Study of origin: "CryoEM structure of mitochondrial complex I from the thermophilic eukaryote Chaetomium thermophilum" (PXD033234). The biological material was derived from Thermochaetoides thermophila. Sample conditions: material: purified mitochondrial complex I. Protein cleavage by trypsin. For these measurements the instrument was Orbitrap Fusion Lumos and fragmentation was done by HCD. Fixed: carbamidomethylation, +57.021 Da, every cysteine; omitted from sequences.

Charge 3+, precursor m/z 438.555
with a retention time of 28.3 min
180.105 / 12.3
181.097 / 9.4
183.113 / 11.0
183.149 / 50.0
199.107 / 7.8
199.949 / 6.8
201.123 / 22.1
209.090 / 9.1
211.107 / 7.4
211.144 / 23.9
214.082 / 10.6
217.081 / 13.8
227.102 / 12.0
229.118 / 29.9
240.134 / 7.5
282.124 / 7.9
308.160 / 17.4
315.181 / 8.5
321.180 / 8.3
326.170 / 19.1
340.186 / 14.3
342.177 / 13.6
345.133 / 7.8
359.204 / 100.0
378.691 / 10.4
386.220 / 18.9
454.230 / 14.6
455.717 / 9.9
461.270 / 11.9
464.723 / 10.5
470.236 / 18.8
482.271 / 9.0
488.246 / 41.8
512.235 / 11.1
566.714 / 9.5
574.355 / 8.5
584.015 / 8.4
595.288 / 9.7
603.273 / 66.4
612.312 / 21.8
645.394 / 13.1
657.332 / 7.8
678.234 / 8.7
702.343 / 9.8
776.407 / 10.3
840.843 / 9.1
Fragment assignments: 359.204 is y3 | 603.273 is y5 | 488.246 is y4 | 229.118 is int(EV) | 201.123 is int(EV-CO) | 612.312 is b5 | 326.170 is int(PEV) | 386.220 is b3 | 470.236 is y4-H2O | 308.160 is int(PEV-H2O) | 342.177 is y3-NH3 | 180.105 is y3^2+ | 227.102 is int(PE) | 464.723 is y8^2+ | 455.717 is y8-H2O^2+ | 702.343 is y6 | 595.288 is b5-NH3 | 209.090 is int(PE-H2O) | 315.181 is b2 | 199.107 is int(PE-CO) | 211.107 is int(EV-H2O)
Leading candidate: WKAPEVDEPSR
Estimated probability: 99%
Close rivals: none
Monoisotopic mass: 1312.6412 Da | Share of listed intensity explained: 61% | Bonds covered: 6 of 10 | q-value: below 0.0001 | Protein match: MICOS complex subunit MIC60 (CTHT_0073820, G0SHY5) | Protein positions: 297-307 | Order not fixed by the main ion series: W1-K2, P4-E5, P9-R11